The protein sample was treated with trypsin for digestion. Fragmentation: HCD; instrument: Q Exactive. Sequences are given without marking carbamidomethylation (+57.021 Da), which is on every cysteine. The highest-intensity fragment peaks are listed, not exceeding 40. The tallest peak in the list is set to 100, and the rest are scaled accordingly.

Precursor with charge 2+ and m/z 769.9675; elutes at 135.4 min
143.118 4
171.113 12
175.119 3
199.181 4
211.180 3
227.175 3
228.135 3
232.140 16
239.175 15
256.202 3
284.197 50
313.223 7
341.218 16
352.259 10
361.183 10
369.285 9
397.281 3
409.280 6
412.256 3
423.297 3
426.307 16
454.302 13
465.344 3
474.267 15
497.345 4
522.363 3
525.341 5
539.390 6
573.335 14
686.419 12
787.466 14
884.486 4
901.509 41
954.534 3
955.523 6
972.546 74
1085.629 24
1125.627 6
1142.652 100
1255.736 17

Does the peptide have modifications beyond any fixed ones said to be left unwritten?
No modifications to list.

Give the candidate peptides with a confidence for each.
* LGLLGLANTLVIEGR, high

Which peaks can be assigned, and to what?
* 175.119 = y1 +R
* 232.140 = y2 +G
* 361.183 = y3 +E
* 474.267 = y4 +I
* 573.335 = y5 +V
* 686.419 = y6 +L
* 787.466 = y7 +T
* 901.509 = y8 +N
* 972.546 = y9 +A
* 1085.629 = y10 +L
* 1142.652 = y11 +G
* 1255.736 = y12 +L
* 171.113 = b2 +LG
* 284.197 = b3 +L
* 397.281 = b4 +L
* 454.302 = b5 +G
* 884.486 = y8-NH3
* 954.534 = y9-H2O
* 955.523 = y9-NH3
* 1125.627 = y11-NH3
* 143.118 = a2
* 256.202 = a3
* 369.285 = a4
* 426.307 = a5
* 199.181 = internal LL-CO
* 227.175 = internal LL
* 341.218 = internal GLLG

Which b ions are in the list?
b2, b3, b4 and b5.